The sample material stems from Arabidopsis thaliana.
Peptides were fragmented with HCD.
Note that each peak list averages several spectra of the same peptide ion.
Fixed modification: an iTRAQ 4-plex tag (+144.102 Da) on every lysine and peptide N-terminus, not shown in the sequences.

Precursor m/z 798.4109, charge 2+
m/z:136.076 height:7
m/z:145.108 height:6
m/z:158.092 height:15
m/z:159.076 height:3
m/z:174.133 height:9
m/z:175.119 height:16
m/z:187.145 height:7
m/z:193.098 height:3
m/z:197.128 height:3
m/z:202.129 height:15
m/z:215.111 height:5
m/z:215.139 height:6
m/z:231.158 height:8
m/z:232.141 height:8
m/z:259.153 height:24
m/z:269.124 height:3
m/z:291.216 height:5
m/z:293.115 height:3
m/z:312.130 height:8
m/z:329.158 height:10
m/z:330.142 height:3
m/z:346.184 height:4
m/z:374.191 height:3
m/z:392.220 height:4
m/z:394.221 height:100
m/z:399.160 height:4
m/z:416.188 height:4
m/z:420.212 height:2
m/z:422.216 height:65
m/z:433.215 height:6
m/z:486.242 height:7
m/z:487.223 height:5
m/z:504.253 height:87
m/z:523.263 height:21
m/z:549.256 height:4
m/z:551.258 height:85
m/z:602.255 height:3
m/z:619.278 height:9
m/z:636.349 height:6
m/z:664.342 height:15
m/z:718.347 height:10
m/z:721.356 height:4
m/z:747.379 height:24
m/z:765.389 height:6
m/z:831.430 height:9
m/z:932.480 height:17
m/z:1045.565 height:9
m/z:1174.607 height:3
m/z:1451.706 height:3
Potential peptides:
  GGYEITIVDASNGR (99%)
Elemental formula: C65[13C]3H110N19[15N]O24
Monoisotopic mass: 1594.8073 Da
Bond coverage: 13 of 13
From protein: Cytochrome f (petA, P56771)
Species: Arabidopsis thaliana
Residues the ladder does not order: none
Peaks accounted for: 136.076: immonium Y | 145.108: cleaved tag | 158.092: y1-NH3 | 159.076: int. AS | 175.119: y1 | 187.145: int. IT-CO | 197.128: int. IT-H2O | 202.129: b1 | 215.111: y2-NH3 | 215.139: int. IT | 231.158: a2 | 232.141: y2 | 259.153: b2 | 293.115: int. YE | 329.158: y3-NH3 | 330.142: int. ASNG | 346.184: y3 | 394.221: a3 | 416.188: y4-NH3 | 422.216: b3 | 433.215: y4 | 486.242: y5-H2O | 487.223: y5-NH3 | 504.253: y5 | 523.263: a4 | 551.258: b4 | 602.255: y6-NH3 | 619.278: y6 | 636.349: a5 | 664.342: b5 | 718.347: y7 | 747.379: b6-H2O | 765.389: b6 | 831.430: y8 | 932.480: y9 | 1045.565: y10 | 1174.607: y11